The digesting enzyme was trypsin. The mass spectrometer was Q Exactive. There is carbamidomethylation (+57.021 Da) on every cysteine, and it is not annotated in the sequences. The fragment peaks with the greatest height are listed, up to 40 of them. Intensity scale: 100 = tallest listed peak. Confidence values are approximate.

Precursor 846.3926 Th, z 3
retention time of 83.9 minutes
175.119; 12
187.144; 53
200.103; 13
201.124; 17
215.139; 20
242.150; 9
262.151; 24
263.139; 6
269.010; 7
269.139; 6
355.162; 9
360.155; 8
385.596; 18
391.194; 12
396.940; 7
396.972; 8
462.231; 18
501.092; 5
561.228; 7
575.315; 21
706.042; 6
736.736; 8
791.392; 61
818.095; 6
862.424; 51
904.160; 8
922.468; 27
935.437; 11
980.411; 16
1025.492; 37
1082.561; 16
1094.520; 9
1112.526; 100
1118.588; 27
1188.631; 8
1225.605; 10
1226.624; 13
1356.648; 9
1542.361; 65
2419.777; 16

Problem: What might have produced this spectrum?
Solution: SLPFDDSGYAQMLSYASELAESR
Confidence: 0.99
Other possibilities: none in contention

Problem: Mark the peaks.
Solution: 175.119: y1; 200.103: int. AQ; 201.124: b2; 262.151: y2; 360.155: int. PFD; 391.194: y3; 462.231: y4; 575.315: y5; 791.392: y7; 862.424: y8; 1025.492: y9; 1094.520: y10-H2O; 1112.526: y10; 1225.605: y11; 1356.648: y12

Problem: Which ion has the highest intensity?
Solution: Identity of m/z 1112.526: y10 - the last 10 residues (SYASELAESR), charge 1+.

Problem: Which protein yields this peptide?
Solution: endopeptidase La (FUT82_01000, A0AAE6M5Z7, Treponema phagedenis), residues 498 to 520 (shared; other genes: 1).